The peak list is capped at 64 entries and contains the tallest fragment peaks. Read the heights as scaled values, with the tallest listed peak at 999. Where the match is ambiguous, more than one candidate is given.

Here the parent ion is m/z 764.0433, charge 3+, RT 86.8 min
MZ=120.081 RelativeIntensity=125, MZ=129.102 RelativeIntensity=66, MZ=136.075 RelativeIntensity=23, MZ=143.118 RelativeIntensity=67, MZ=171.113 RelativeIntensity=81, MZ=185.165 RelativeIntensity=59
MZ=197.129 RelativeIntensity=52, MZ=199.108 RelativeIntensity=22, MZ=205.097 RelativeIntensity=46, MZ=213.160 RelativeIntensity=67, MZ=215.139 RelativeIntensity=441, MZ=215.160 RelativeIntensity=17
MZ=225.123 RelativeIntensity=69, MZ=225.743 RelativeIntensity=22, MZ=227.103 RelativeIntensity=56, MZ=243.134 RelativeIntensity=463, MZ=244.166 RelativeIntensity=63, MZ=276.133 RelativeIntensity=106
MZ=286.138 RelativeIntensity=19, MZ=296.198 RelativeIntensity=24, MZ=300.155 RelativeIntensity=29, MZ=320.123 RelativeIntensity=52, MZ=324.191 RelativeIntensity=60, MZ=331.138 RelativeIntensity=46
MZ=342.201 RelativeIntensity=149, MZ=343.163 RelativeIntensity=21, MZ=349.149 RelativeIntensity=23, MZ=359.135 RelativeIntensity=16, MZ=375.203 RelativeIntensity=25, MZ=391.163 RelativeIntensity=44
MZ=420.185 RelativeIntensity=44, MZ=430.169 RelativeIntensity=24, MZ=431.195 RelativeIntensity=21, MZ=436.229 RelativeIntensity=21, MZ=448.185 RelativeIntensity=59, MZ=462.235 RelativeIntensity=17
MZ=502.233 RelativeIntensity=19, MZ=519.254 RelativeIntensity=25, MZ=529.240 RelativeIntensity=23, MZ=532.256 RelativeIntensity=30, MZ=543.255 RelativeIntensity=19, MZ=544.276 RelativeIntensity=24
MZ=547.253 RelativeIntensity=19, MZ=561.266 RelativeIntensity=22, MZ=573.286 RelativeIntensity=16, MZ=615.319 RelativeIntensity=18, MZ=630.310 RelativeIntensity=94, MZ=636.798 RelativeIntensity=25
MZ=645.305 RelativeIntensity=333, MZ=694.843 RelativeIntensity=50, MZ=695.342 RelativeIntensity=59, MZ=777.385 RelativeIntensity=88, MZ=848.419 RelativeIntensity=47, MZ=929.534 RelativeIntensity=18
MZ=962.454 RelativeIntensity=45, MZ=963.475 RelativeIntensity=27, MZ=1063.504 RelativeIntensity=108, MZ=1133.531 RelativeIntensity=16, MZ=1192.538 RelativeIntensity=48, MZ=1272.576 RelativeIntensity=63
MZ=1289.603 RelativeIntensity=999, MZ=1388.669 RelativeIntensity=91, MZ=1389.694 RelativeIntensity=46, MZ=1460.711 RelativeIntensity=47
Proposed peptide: ELVLGDGFAVPETNAFGHNFR
Reliability: 0.99
Modifications: none
Chemical formula: C104H152N28O31
Theoretical neutral mass: 2289.1178 Da
Error: -4.3 ppm
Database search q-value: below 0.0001
Protein: Inositol oxygenase (A0A3Q7GXV6)
Precursor neutral mass: 2289.108 Da
Residues whose order the peaks leave open: E1-L2, L4-A9, N19-R21
What each peak is:
436.23	y3
573.29	y4
630.31	y5
777.39	y6
848.42	y7
962.45	y8
1063.50	y9
532.26	y9^2
1192.54	y10
1289.60	y11
645.31	y11^2
1388.67	y12
694.84	y12^2
243.13	b2
342.20	b3
1272.58	y11-NH3
636.80	y11-NH3^2
225.12	b2-H2O
324.19	b3-H2O
215.14	a2
143.12	int(LG-CO)
171.11	int(LG)
185.17	int(LV-CO)
197.13	int(VP)
199.11	int(PE-CO)
205.10	int(GF)
213.16	int(LV)
227.10	int(PE)
276.13	int(GFA)
286.14	int(LGD)
320.12	int(DGF)
343.16	int(LGDG)
375.20	int(GFAV)
391.16	int(DGFA)
120.08	immonium F
695.34	y12^2 13C

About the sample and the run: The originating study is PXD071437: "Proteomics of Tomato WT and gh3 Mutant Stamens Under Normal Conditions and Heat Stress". The material is from Solanum lycopersicum. Experimental condition: strain: Micro-Tom; material: stamens from 10 mm floral buds. The digest was prepared with trypsin. Instrument = Q Exactive.